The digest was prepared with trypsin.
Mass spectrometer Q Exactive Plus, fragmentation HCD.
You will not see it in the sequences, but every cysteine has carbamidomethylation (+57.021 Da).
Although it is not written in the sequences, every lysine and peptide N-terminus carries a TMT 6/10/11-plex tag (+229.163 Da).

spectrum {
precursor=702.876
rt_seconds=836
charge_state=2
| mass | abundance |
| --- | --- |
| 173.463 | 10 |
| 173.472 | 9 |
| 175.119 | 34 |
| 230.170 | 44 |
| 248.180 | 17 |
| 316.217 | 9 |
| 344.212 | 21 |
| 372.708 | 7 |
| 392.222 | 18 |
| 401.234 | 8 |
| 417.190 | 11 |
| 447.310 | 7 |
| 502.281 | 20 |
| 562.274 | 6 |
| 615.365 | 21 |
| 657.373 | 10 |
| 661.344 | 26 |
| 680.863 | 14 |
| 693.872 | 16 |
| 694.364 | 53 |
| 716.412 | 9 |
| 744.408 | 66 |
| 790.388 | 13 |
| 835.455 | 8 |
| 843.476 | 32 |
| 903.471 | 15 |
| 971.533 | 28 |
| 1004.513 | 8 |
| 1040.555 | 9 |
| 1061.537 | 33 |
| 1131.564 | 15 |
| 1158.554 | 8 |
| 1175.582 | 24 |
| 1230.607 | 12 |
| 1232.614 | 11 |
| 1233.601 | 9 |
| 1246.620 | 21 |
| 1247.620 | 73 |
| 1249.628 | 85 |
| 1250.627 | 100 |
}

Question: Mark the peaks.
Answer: y1 +R = 175.119, y4 +QCV = 562.274, y5 +V = 661.344, y6 +E = 790.388, y7 +I = 903.471, y8 +T = 1004.513, y9 +G = 1061.537, b1 +N = 344.212, b2 +G = 401.234, b3 +T = 502.281, b4 +I = 615.365, b5 +E = 744.408, b6 +V = 843.476, b7 +Q = 971.533, b8 +C = 1131.564, y3-NH3 = 417.190, a1 = 316.217, a5 = 716.412, prec-H2O(2+) = 693.872, prec-NH3(2+) = 694.364, intact tag = 230.170

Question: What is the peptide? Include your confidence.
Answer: NGTIEVQCVR [secure]

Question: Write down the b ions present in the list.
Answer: b1, b2, b3, b4, b5, b6, b7 and b8.

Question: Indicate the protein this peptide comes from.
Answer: Pantetheine-phosphate adenylyltransferase-like protein (CTHT_0047770, G0SAU0, Chaetomium thermophilum), residues 314 to 323.

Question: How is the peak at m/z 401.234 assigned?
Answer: Assignment for m/z 401.234: b2, i.e. the first 2 residues (NG), charge 1+.